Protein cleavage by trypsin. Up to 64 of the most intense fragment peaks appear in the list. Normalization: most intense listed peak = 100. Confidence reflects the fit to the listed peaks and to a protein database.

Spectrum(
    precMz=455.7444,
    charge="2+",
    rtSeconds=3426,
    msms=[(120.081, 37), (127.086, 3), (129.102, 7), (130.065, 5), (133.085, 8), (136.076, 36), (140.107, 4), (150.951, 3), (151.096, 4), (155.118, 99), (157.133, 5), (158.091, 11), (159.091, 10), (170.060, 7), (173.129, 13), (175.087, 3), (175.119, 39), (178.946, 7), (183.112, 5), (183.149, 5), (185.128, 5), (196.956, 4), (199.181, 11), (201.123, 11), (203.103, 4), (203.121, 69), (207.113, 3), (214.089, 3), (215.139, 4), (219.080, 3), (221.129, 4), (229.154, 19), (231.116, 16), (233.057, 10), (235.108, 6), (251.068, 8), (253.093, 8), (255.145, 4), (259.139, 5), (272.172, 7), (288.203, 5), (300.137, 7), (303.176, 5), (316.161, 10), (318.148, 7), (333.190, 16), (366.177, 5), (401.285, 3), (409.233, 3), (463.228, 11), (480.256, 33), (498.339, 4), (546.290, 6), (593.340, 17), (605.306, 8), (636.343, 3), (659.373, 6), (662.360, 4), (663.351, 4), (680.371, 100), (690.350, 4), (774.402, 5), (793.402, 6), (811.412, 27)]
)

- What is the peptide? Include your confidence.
  VMSLFGTR
Confidence: high

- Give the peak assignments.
  680.371 → y6
203.121 → a2
175.119 → y1
120.081 → immonium F
480.256 → y4
811.412 → y7
593.340 → y5
333.190 → y3
231.116 → b2
173.129 → internal SL-CO
158.091 → y1-NH3
463.228 → y4-NH3
201.123 → internal SL
316.161 → y3-NH3
318.148 → b3
300.137 → b3-H2O
793.402 → y7-H2O
183.112 → internal SL-H2O
259.139 → y2-NH3
663.351 → y6-NH3
662.360 → y6-H2O
219.080 → internal MS

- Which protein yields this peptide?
  Uroporphyrinogen decarboxylase (PTSG_12432, F2UCL6, Salpingoeca rosetta), residues 334 to 341.

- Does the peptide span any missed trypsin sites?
  No missed cleavages.

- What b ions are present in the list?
  b2 and b3.

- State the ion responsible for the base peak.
  The annotation at m/z 680.371 is y6, which stands for the last 6 residues (SLFGTR), charge 1+.